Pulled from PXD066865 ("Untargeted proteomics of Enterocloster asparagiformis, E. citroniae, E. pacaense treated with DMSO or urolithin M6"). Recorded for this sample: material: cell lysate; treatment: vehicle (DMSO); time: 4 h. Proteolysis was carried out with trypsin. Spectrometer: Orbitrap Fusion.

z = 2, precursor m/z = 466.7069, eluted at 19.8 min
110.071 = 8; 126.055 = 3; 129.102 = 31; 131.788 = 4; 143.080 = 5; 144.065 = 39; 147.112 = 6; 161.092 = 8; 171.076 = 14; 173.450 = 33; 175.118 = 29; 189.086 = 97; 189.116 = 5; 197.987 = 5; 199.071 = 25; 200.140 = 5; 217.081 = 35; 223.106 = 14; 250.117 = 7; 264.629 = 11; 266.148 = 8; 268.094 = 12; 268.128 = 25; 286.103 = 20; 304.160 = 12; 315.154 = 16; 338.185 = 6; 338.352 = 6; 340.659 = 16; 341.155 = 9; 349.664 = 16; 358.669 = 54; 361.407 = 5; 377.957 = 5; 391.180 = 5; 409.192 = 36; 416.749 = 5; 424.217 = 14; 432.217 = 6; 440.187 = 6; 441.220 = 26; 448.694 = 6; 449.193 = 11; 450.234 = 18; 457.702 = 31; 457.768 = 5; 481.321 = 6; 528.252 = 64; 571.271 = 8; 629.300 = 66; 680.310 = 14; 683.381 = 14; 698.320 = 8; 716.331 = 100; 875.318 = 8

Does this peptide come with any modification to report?
No, there is none to report.

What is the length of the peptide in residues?
8 residues.

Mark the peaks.
175.118 → y1 +R
304.160 → y2 +E
441.220 → y3 +H
528.252 → y4 +S
264.629 → y4++
629.300 → y5 +T
315.154 → y5++
716.331 → y6 +S
358.669 → y6++
409.192 → y7++ +T
217.081 → b2 +DT
698.320 → y6-H2O
349.664 → y6-H2O++
199.071 → b2-H2O
286.103 → b3-H2O
189.086 → a2
457.702 → precursor-H2O++
110.071 → imm(H)

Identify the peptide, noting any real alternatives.
* DTSTSHER (99%)

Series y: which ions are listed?
y1, y2, y3, y4, y5, y6 and y7.